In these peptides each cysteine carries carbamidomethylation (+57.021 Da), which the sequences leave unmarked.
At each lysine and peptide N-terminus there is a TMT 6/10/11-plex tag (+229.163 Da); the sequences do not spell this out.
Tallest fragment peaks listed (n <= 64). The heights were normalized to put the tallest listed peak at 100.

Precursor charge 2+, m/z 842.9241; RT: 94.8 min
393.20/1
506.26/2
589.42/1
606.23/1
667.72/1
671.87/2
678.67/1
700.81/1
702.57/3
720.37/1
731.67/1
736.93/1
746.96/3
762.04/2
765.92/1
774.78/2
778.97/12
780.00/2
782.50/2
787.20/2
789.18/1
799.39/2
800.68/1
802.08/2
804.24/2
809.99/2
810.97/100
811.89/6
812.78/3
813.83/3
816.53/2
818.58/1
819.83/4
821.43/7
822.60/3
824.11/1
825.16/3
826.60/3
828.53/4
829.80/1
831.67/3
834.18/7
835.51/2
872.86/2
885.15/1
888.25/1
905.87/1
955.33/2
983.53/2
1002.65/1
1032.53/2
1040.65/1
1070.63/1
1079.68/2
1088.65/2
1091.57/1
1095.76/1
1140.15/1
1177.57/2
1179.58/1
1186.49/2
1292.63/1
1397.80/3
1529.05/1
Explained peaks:
* 834.18 = p-H2O 2+
* 831.67 = y7
* 826.60 = a6
* 1397.80 = b11
* 702.57 = y6
Best candidate: YIM[Oxidation]GSGESPTELR
Match confidence: 90%
Runners-up: none close
Modified residues: oxidation on M3
Chemical formula: C69[13C]4H118N17[15N]O25S
Monoisotopic mass: 1683.8341 Da
Precursor error: -0.3 ppm
Matched intensity: 8%
Cleavages seen: 3 of 12
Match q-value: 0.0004
Measured neutral mass: 1683.834 Da
Order not shown by the fragments: Y1-G6, S8-E11, L12-R13

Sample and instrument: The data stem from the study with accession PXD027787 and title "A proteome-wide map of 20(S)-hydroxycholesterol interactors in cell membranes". The sample was taken from Mus musculus. Sample details: strain: NIH3T3; material: cell lysate; extract: biotinylated 20(S)-hydroxycholesterol probe pulldown; method: TMT10plex labelling, real-time search. Digestion enzyme: trypsin. Fragmentation used: CID. Low-resolution MS/MS; allow 0.5 m/z on fragment masses.